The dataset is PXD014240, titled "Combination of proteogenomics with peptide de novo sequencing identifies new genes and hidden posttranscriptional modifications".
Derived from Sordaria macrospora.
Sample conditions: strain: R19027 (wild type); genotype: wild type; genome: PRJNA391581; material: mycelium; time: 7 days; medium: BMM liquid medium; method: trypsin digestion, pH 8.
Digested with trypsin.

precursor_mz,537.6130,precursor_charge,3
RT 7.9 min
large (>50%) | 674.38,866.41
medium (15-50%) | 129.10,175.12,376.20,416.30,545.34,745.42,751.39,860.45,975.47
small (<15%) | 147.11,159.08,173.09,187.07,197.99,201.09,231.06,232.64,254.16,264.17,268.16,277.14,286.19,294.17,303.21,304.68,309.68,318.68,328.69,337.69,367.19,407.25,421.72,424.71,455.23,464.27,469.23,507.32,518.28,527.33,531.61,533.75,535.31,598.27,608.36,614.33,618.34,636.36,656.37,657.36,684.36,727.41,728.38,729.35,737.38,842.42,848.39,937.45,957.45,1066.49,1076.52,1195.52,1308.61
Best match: HRLGATDDAEELKR [99%]
Formula: C66H111N23O24
Calculated monoisotopic mass: 1609.8172 Da
Error: -0.0 ppm
Intensity explained: 93%
Protein match: non-specific serine/threonine protein kinase (SMACR_02921, A0A8S8ZXD3)
Position in protein: 543-556
Precursor neutral mass: 1609.817 Da
Residues the ladder does not order: none
Peaks accounted for: b8 = 866.41 | y5 = 674.38 | y4 = 545.34 | y6 = 745.42 | y7 = 860.45 | y1 = 175.12 | y3 = 416.30 | b7 = 751.39 | b7^2 = 376.20 | y8 = 975.47 | b9^2 = 469.23 | b5 = 535.31 | b2 = 294.17 | y2 = 303.21 | b9 = 937.45 | y5-H2O = 656.37 | b6^2 = 318.68 | b10 = 1066.49 | b10^2 = 533.75 | y5-H2O^2 = 328.69 | a5 = 507.32 | b11^2 = 598.27 | b6-H2O = 618.34 | y4-H2O^2 = 264.17 | y5^2 = 337.69 | precursor-H2O^3 = 531.61 | b6-H2O^2 = 309.68 | b8-H2O^2 = 424.71 | b2-NH3 = 277.14 | b5^2 = 268.16 | b7-H2O^2 = 367.19 | y4-H2O = 527.33 | int. AE = 201.09 | y13^2 = 737.38 | y5-NH3 = 657.36 | b4 = 464.27 | int. DA-CO = 159.08 | int. AT = 173.09 | b8-H2O = 848.39 | y8-H2O = 957.45 | a6 = 608.36 | b12 = 1308.61 | y13-H2O^2 = 728.38 | b5-NH3 = 518.28 | b6 = 636.36 | int. DD = 231.06 | b4^2 = 232.64 | int. DA = 187.07 | b3 = 407.25 | y2-NH3 = 286.19 | y9 = 1076.52 | y6-H2O = 727.41 | y7-H2O^2 = 421.72